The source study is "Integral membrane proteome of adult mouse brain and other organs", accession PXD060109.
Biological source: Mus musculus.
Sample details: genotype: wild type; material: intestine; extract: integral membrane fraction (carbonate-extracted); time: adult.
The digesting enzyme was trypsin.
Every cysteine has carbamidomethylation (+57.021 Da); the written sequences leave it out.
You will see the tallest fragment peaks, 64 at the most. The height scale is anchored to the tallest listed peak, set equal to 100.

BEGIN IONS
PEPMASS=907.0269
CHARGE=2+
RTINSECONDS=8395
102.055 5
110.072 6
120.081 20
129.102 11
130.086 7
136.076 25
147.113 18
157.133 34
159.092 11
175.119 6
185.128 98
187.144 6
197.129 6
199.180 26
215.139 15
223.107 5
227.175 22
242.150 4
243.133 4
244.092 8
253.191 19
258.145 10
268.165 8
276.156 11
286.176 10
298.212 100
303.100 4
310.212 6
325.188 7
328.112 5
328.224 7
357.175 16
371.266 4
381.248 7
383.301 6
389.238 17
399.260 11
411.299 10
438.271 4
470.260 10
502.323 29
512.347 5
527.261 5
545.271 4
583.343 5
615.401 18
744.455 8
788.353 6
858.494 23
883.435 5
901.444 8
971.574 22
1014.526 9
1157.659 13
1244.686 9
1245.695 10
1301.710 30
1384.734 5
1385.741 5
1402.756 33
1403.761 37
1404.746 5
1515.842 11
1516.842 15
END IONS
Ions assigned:
mz,ion
102.06,immonium E
129.10,y1-H2O
130.09,y1-NH3
147.11,y1
157.13,a2
159.09,immonium W
185.13,b2
187.14,internal-IT-CO
197.13,internal-IT-H2O
199.18,internal-LI-CO
215.14,internal-IT
227.18,internal-LI
243.13,internal-EI
244.09,internal-NE
258.15,y2-H2O
276.16,y2
298.21,b3
310.21,internal-IIT-H2O
328.22,internal-IIT
357.18,internal-LNE
383.30,a4
389.24,y3
411.30,b4
470.26,internal-LNEI
502.32,y4
512.35,b5
615.40,y5
744.46,y6
858.49,y7
971.57,y8
1157.66,y9
1244.69,y10
1245.70,y10 iso1
1301.71,y11
1384.73,y12-H2O
1385.74,y12-NH3
1402.76,y12
1403.76,y12 iso1
1515.84,y13
1516.84,y13 iso1
Peptide matches:
1) ALIITGSWLNEILLEK [0.99]
Modified residues: none | Chemical formula: C85H141N19O24 | Protein match: Phospholipid-transporting ATPase IC (Atp8b1, Q148W0) | Position in protein: 798-813 | Measured neutral mass: 1812.039 Da | Residues the ladder does not order: A1-L2